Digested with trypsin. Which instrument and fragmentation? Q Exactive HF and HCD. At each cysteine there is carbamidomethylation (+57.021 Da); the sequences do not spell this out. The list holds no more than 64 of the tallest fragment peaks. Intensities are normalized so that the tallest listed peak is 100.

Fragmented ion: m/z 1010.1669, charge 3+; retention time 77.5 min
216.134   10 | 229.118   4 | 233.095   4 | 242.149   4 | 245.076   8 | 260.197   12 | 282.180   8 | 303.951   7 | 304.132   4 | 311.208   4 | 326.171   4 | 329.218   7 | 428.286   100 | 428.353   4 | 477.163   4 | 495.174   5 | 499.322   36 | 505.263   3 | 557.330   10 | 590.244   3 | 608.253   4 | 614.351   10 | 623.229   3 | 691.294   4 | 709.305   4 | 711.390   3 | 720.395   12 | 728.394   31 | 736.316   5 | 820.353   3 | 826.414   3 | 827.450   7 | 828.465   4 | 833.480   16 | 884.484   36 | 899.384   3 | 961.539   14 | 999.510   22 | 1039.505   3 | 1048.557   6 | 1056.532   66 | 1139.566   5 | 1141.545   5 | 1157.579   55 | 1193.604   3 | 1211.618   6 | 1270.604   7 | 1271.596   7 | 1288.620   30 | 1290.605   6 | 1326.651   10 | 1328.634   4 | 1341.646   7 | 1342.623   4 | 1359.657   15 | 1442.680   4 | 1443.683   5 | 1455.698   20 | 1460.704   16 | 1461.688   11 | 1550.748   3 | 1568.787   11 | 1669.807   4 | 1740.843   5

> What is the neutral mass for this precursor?
A neutral mass of 3027.479 Da follows from (m/z − 1.00728) × 3.

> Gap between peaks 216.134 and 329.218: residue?
The residue matching the gap of 113.084 is leucine or isoleucine (L/I), residue mass 113.084.

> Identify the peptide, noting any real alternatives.
1) SKIVEYLQSYDEITAMTGDGVNDAPALK [confident]

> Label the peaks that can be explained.
260.197 [y2]; 499.322 [y5]; 614.351 [y6]; 728.394 [y7]; 884.484 [y9]; 999.510 [y10]; 1056.532 [y11]; 1157.579 [y12]; 1288.620 [y13]; 1359.657 [y14]; 1460.704 [y15]; 216.134 [b2]; 329.218 [b3]; 428.286 [b4]; 557.330 [b5]; 720.395 [b6]; 833.480 [b7]; 961.539 [b8]; 1326.651 [b11]; 1455.698 [b12]; 1568.787 [b13]; 1039.505 [y11-NH3]; 1139.566 [y12-H2O]; 1270.604 [y13-H2O]; 1271.596 [y13-NH3]; 1341.646 [y14-H2O]; 1342.623 [y14-NH3]; 1443.683 [y15-NH3]; 311.208 [b3-H2O]; 826.414 [b14-H2O²⁺]; 229.118 [internal-VE]; 233.095 [internal-MT]; 242.149 [internal-LQ]; 245.076 [internal-DE]; 282.180 [internal-PAL]; 304.132 [internal-TAM]; 495.174 [internal-SYDE]; 505.263 [internal-IVEY]

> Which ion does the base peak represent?
The m/z 428.286 peak is b4, meaning the first 4 residues (SKIV), charge 1+.